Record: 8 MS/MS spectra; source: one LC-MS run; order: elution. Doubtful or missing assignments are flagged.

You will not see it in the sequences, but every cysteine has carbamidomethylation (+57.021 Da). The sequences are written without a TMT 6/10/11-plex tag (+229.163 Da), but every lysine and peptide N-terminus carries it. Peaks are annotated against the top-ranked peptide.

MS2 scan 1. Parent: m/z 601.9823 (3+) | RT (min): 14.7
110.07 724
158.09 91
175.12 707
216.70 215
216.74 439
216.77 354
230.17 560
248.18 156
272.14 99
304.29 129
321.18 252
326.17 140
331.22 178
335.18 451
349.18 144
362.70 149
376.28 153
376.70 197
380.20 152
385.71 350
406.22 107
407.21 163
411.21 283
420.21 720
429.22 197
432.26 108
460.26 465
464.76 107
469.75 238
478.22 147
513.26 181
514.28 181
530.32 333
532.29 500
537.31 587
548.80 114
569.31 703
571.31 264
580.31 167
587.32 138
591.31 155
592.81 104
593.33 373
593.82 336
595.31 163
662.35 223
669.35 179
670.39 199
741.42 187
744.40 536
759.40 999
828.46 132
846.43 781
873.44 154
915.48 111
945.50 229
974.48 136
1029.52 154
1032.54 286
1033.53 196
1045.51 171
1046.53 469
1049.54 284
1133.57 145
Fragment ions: [(175.12, "y1+"), (349.18, "y3+"), (478.22, "y4+"), (591.31, "y5+"), (662.35, "y6+"), (759.40, "y7+"), (380.20, "y7++"), (846.43, "y8+"), (945.50, "y9+"), (1032.54, "y10+"), (1133.57, "y11+"), (532.29, "b3+"), (669.35, "b4+"), (335.18, "b4++"), (385.71, "b5++"), (429.22, "b6++"), (158.09, "y1-NH3+"), (514.28, "b3-H2O+"), (326.17, "b4-H2O++"), (376.70, "b5-H2O++"), (420.21, "b6-H2O++"), (469.75, "b7-H2O++"), (513.26, "b8-H2O++"), (595.31, "precursor-H2O+++"), (110.07, "imm H"), (230.17, "whole tag")]
Interpretation: NSTHTSVSPAIESSR picked at isotope +2
Match probability: 99%
Close rivals: none close

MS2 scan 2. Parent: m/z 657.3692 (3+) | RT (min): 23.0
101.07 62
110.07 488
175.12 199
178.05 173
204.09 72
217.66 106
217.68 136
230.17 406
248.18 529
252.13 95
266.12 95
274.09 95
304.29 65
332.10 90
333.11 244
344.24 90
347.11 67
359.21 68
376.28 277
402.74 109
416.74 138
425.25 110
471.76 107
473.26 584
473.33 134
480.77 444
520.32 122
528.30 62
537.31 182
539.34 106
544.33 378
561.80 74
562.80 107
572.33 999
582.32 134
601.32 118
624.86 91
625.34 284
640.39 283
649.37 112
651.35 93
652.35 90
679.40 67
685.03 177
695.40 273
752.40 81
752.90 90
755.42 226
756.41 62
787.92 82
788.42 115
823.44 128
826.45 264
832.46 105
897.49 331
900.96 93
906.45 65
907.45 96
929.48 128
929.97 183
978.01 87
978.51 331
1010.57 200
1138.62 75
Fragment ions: [(376.28, "y1+"), (539.34, "y2+"), (640.39, "y3+"), (755.42, "y4+"), (826.45, "y5+"), (897.49, "y6+"), (1010.57, "y7+"), (1138.62, "y8+"), (582.32, "b3+"), (695.40, "b4+"), (832.46, "b5+"), (416.74, "b5++"), (480.77, "b6++"), (537.31, "b7++"), (471.76, "b6-H2O++"), (528.30, "b7-H2O++"), (101.07, "imm Q"), (110.07, "imm H"), (230.17, "whole tag")]
Interpretation: AQH(ox)LHQLAADTYK
Match probability: 70%
Close rivals: none close

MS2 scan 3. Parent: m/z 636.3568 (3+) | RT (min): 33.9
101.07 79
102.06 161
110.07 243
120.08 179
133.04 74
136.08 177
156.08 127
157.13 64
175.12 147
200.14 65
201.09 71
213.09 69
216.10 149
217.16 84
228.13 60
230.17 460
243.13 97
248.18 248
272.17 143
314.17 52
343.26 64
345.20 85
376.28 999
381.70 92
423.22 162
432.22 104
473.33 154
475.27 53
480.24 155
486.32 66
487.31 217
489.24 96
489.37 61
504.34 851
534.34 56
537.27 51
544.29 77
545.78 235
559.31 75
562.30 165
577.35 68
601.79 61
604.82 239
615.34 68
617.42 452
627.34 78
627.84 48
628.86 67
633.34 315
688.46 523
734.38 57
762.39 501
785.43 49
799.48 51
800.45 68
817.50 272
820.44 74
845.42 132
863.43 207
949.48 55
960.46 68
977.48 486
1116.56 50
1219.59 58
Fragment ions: [(376.28, "y1+"), (504.34, "y2+"), (617.42, "y3+"), (688.46, "y4+"), (817.50, "y5+"), (475.27, "b3+"), (562.30, "b4+"), (633.34, "b5+"), (762.39, "b6+"), (863.43, "b7+"), (977.48, "b8+"), (486.32, "y2-H2O+"), (487.31, "y2-NH3+"), (628.86, "y9-H2O++"), (544.29, "b4-H2O+"), (615.34, "b5-H2O+"), (845.42, "b7-H2O+"), (960.46, "b8-NH3+"), (734.38, "a6+"), (949.48, "a8+"), (200.14, "internal-NL-CO"), (201.09, "internal-AE"), (216.10, "internal-TN"), (228.13, "internal-NL"), (243.13, "internal-LE"), (314.17, "internal-LEA"), (101.07, "imm Q"), (102.06, "imm E"), (230.17, "whole tag")]
Interpretation: GTSSAETNLEALQK
Match probability: 99%
Close rivals: none close

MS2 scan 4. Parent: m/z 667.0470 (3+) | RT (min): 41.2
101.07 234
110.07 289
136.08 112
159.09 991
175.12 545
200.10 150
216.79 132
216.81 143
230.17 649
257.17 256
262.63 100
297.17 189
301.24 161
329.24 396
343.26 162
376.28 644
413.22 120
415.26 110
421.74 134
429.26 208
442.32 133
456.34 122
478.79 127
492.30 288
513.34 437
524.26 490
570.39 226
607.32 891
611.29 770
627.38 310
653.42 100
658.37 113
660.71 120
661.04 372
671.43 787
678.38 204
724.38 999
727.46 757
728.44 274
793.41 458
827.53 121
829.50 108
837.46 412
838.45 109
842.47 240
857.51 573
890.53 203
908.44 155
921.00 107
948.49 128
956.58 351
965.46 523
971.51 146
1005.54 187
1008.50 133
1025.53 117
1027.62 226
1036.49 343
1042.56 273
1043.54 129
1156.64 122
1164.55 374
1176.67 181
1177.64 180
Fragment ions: [(376.28, "y1+"), (513.34, "y2+"), (257.17, "y2++"), (627.38, "y3+"), (842.47, "y5+"), (421.74, "y5++"), (971.51, "y6+"), (1042.56, "y7+"), (343.26, "b1+"), (456.34, "b2+"), (570.39, "b3+"), (671.43, "b4+"), (857.51, "b5+"), (956.58, "b6+"), (1027.62, "b7+"), (413.22, "y5-NH3++"), (1025.53, "y7-NH3+"), (653.42, "b4-H2O+"), (660.71, "precursor-H2O+++"), (661.04, "precursor-NH3+++"), (110.07, "imm H"), (159.09, "imm W"), (230.17, "whole tag")]
Interpretation: LINTWVAENTNHK picked at isotope +1
Match probability: 99%
Close rivals: none close

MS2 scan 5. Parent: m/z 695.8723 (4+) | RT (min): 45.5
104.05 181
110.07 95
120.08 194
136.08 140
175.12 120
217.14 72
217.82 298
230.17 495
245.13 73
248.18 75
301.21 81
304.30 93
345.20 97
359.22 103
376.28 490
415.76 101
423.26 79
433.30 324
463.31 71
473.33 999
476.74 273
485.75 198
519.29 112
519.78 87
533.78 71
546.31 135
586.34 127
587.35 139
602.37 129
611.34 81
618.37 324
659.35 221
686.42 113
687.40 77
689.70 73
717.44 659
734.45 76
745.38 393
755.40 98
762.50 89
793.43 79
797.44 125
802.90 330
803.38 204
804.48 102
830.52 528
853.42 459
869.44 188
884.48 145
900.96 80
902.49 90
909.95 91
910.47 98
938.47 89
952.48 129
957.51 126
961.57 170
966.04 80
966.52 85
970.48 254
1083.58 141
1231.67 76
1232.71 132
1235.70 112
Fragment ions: [(376.28, "y1+"), (602.37, "y3+"), (423.26, "y5++"), (659.35, "y10++"), (745.38, "y12++"), (802.90, "y13++"), (853.42, "y14++"), (909.95, "y15++"), (618.37, "b4+"), (830.52, "b6+"), (961.57, "b7+"), (957.51, "y6-NH3+"), (900.96, "y15-H2O++"), (104.05, "imm M"), (230.17, "whole tag")]
Interpretation: STSILVMLTDGDANTGESRPEK picked at isotope +1
Match probability: 75%
Close rivals: STSIVLMLTDGDANTGESRPEK picked at isotope +1 (15%)
These differ by one swap of neighbours.

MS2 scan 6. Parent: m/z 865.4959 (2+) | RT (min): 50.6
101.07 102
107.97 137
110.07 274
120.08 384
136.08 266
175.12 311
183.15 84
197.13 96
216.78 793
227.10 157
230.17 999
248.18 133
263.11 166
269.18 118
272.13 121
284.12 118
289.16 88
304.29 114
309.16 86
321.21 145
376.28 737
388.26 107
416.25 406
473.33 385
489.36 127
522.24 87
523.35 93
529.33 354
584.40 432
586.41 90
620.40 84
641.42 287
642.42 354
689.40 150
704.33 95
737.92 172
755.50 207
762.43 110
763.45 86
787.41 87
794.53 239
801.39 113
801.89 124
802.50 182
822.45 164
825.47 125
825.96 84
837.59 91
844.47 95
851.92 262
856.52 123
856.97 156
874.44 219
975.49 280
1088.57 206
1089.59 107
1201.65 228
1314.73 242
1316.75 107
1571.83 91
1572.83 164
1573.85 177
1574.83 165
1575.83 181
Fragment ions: [(175.12, "y1+"), (289.16, "y2+"), (704.33, "y6+"), (874.44, "y8+"), (975.49, "y9+"), (1088.57, "y10+"), (1201.65, "y11+"), (1314.73, "y12+"), (416.25, "b1+"), (529.33, "b2+"), (642.42, "b3+"), (755.50, "b4+"), (388.26, "a1+"), (856.97, "precursor-NH3++"), (101.07, "imm Q"), (230.17, "whole tag")]
Interpretation: WLLLTGISAQQ(deam)NR
Match probability: 55%
Close rivals: WLLLTGISAQ(deam)QNR (35%); WLLLTGISAQQN(deam)R (5%)
Localization is not certain.

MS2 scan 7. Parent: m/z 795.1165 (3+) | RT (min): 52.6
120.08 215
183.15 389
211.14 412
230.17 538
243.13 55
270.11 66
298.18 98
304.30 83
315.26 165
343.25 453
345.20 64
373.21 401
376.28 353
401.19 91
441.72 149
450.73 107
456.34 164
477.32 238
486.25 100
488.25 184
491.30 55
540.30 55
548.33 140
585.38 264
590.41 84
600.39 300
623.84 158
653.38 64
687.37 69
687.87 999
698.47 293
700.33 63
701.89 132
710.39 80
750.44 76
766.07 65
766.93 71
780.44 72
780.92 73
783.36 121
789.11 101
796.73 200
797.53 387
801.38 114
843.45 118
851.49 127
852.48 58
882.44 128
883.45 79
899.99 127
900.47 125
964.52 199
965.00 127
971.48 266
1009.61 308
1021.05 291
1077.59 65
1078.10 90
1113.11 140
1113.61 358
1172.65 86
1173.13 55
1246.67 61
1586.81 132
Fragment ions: no ion series assigned
Interpretation: none found

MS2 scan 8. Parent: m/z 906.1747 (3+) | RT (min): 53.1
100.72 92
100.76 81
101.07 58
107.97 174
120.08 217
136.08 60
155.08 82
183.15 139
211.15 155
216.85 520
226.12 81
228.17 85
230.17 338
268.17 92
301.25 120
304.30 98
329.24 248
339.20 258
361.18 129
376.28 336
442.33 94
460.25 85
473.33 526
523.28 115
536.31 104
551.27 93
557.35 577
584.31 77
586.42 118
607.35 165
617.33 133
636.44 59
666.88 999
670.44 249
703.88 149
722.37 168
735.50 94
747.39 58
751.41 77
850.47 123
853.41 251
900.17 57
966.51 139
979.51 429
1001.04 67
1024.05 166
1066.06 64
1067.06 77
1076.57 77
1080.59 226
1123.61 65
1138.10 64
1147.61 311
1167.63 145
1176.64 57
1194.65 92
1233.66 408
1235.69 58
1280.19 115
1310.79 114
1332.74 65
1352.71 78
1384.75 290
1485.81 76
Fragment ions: no ion series assigned
Interpretation: unknown

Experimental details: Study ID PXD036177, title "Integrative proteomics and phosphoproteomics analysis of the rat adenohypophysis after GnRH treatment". Sampled organism(s): Rattus norvegicus. Sample details: material: adenohypophysis; multiplexed conditions: negative control and GnRH (gonadorelin) treated. Protease: trypsin. Instrument = Q Exactive HF; fragmentation = HCD.